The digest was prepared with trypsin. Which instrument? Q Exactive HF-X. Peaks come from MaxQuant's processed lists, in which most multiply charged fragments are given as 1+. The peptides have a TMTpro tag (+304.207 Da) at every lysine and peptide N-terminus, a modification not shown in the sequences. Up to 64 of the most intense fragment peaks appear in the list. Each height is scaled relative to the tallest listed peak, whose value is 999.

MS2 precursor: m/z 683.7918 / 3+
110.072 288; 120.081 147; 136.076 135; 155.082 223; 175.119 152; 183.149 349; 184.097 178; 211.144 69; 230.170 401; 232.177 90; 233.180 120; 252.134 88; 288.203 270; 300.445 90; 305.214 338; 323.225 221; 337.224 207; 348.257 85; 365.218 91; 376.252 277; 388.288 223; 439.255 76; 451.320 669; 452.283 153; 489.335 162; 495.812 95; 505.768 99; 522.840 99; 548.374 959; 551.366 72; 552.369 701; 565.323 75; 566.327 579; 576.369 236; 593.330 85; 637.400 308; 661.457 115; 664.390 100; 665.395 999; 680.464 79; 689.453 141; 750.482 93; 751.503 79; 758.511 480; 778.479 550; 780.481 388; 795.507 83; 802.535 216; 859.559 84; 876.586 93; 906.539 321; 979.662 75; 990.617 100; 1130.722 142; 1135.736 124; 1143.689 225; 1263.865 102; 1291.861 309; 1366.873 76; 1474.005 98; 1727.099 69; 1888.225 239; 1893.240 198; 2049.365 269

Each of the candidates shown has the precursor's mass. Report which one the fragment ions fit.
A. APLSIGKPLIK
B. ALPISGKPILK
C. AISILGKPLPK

Answer: C

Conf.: very strong, 99%
Identified fragments: 305.214 = cleaved tag; 348.257 = a1; 376.252 = b1; 451.320 = y1; 489.335 = b2; 548.374 = y2; 576.369 = b3; 661.457 = y3; 689.453 = b4; 751.503 = b9²⁺; 758.511 = y4; 802.535 = b5; 859.559 = b6; 1263.865 = a7; 1291.861 = b7; 1474.005 = y8; 2049.365 = precursor